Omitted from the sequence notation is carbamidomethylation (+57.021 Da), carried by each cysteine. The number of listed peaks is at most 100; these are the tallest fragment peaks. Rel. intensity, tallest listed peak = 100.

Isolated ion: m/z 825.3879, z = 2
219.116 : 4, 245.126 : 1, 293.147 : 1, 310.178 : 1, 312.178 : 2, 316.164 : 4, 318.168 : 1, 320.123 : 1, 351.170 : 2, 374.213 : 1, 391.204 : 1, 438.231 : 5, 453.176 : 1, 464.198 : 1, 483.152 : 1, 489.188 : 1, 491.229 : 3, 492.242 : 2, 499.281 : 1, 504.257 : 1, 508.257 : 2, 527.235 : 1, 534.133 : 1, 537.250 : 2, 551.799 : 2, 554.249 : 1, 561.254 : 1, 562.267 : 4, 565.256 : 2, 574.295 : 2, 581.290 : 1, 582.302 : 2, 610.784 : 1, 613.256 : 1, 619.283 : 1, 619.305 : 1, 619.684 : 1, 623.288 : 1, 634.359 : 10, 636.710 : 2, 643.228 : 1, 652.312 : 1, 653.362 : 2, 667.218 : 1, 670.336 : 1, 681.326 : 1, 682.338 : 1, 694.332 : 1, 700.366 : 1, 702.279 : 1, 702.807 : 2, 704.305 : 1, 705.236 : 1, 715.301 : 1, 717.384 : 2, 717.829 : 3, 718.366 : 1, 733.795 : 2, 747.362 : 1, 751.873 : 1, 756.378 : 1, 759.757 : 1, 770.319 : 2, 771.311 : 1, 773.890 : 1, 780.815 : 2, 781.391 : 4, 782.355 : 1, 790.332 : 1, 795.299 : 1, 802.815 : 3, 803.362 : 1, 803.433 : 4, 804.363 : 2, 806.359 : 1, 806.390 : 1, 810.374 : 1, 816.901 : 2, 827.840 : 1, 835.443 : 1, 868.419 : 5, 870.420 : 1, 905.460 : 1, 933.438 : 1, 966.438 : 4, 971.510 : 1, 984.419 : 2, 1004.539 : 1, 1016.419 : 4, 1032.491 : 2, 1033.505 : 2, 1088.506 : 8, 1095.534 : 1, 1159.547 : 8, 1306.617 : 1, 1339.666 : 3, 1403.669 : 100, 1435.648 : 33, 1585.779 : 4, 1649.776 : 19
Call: M[Oxidation]VPFAGYSM[Oxidation]PVQYK (0.99)
Chemical formula: C76H112N16O21S2
Calculated monoisotopic mass: 1648.7629 Da
Error: -1.0 ppm
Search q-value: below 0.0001
Species: Caulobacter vibrioides
Order taken from the database: P10-V11, Y13-K14
Matched peaks: y(2) = 310.178, y(3) = 438.231, y(5) = 634.359, y(6) = 781.391, y(7) = 868.419, y(9) = 1088.506, y(10) = 1159.547, y(11) = 1306.617, y(12) = 1403.669, y(13) 2+ = 751.873, b(4) = 491.229, b(5) = 562.267, b(6) = 619.283, b(7) = 782.355, b(9) = 1016.419, y(2)-NH3 = 293.147, y(12)-CH4SO = 1339.666, a(2) = 219.116, a(3) = 316.164, p = 1649.776

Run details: Derived from Caulobacter vibrioides NA1000. The sample: strain: NA1000; medium: PYE. The proteins underwent trypsin digestion. Recorded on timsTOF Pro.